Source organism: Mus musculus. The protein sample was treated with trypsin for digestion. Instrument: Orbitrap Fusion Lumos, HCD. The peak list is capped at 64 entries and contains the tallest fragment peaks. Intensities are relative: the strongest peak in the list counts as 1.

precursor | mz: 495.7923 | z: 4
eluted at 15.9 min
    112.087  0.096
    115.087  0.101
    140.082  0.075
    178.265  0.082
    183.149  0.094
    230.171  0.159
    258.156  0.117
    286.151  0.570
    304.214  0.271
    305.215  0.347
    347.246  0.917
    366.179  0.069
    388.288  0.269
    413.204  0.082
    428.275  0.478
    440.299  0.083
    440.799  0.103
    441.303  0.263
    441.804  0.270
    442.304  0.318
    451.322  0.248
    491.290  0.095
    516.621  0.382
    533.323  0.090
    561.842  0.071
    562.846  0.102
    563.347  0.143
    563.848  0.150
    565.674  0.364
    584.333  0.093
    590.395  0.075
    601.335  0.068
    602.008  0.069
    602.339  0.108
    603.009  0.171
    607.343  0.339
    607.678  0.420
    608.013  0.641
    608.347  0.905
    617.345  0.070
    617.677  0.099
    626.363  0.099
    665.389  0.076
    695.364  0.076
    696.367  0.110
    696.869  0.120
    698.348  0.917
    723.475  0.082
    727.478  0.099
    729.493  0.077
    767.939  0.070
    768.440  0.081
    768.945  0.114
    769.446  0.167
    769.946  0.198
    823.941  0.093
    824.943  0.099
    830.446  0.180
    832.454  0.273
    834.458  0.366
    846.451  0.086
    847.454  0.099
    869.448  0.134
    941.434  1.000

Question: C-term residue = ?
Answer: Lysine (K).

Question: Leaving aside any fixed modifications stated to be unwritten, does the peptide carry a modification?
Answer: Yes, the peptide has acetylation on the N-terminus, a TMTpro tag on K9 and a TMTpro tag on K11.

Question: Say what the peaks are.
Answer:
451.32,y1 +K(+304.21)
304.21,y2²⁺ +R
347.25,y3³⁺ +K(+304.21)
428.28,y5³⁺ +QD
533.32,y8³⁺ +LSD
565.67,y9³⁺ +P
286.15,b2 +(+42.01)-SR
698.35,b6
941.43,b8 +QD
590.40,y2-NH3
366.18,b3-NH3
258.16,a2
491.29,prec-H2O⁴⁺
413.20,internal PLSD
112.09,immonium R-NH3
305.22,tag ion

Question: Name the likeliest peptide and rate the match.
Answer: {"(+42.01)-SRPLSDQDK(+304.21)RK(+304.21)": "strong, 85%", "something else": "very weak, 15%"}

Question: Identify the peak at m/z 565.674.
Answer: mz=565.674; ion=y9³⁺; description=the last 9 residues (PLSDQDKRK), charge 3+

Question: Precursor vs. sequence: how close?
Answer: m/z (calc) = 495.7925; error = -0.4 ppm.